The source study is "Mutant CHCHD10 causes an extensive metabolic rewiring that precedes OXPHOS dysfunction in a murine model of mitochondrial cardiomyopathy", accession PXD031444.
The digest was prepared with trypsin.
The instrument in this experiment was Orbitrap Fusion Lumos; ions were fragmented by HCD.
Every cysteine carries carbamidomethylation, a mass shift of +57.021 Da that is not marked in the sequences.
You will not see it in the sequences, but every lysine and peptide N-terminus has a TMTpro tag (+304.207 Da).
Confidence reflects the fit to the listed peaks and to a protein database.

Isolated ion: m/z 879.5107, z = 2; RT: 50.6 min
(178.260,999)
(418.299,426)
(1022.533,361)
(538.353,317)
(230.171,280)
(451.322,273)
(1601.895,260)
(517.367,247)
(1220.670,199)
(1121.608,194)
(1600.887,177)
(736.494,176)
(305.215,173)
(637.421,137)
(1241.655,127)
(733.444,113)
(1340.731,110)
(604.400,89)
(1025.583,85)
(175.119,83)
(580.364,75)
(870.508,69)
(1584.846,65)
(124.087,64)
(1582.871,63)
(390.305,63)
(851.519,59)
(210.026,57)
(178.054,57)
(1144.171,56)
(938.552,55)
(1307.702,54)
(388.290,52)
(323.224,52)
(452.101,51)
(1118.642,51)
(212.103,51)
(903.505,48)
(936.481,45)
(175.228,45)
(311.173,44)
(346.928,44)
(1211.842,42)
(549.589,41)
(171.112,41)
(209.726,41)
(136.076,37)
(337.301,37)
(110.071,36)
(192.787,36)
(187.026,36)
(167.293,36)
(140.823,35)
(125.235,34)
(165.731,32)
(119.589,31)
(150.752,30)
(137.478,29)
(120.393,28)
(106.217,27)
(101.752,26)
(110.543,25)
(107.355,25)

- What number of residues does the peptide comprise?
  Length: 11 residues.

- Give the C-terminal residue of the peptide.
  Lysine (K).

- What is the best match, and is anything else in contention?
  * LVSESSDVVSK	firm

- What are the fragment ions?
  418.299 b1, 1022.533 b7, 538.353 y2, 451.322 y1, 517.367 b2, 1220.670 b9, 1121.608 b8, 736.494 y4, 305.215 tag ion, 637.421 y3, 1241.655 y9, 733.444 b4, 1340.731 y10, 604.400 b3, 1025.583 y7, 870.508 precursor-H2O^2, 390.305 a1, 851.519 y5, 938.552 y6, 1307.702 b10